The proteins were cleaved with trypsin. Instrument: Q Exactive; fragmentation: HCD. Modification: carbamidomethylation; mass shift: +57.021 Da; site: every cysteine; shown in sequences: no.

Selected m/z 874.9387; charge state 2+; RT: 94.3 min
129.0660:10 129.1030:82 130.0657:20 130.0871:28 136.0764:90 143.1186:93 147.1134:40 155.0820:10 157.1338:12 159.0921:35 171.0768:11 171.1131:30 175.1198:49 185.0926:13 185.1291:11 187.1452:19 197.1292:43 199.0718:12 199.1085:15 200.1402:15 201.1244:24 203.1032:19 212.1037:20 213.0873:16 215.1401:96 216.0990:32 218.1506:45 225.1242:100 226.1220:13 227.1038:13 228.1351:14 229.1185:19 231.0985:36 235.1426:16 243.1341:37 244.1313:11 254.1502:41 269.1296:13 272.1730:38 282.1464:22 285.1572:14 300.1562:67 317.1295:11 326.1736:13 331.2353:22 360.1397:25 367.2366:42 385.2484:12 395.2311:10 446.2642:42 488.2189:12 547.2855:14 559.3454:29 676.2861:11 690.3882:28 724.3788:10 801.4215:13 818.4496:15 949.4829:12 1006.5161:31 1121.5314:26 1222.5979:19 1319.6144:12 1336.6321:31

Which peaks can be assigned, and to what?
y1-H2O (129.1030); y1-NH3 (130.0871); int(LG-CO) (143.1186); y1 (147.1134); int(IA-CO) (157.1338); int(LG) (171.1131); int(IA) (185.1291); y2-H2O (200.1402); y2-NH3 (201.1244); a2 (215.1401); int(NT) (216.0990); y2 (218.1506); b2-H2O (225.1242); int(IN) (228.1351); int(LD) (229.1185); b2 (243.1341); b3-H2O (282.1464); int(GIN) (285.1572); b3 (300.1562); int(GMQ) (317.1295); y3 (331.2353); b4-H2O (395.2311); y4 (446.2642); int(QMLD) (488.2189); y5 (559.3454); y6 (690.3882); y7-NH3 (801.4215); y7 (818.4496); y8 (949.4829); y9 (1006.5161); y10 (1121.5314); y11 (1222.5979); y12-NH3 (1319.6144); y12 (1336.6321)

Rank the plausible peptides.
ELGINTDGMQMLDIAK (secure)

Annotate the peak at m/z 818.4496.
m/z 818.4496 is y7: the last 7 residues (QMLDIAK), charge 1+.

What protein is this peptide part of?
Carbon monoxide dehydrogenase (acsA, Q1Q5S7, Kuenenia stuttgartiensis), residues 152 to 167; it is shared, with other genes numbering 1.

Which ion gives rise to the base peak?
The identity of the m/z 225.1242 peak is b2-H2O: the first 2 residues (EL), charge 1+ after loss of water.

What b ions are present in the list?
b2 and b3.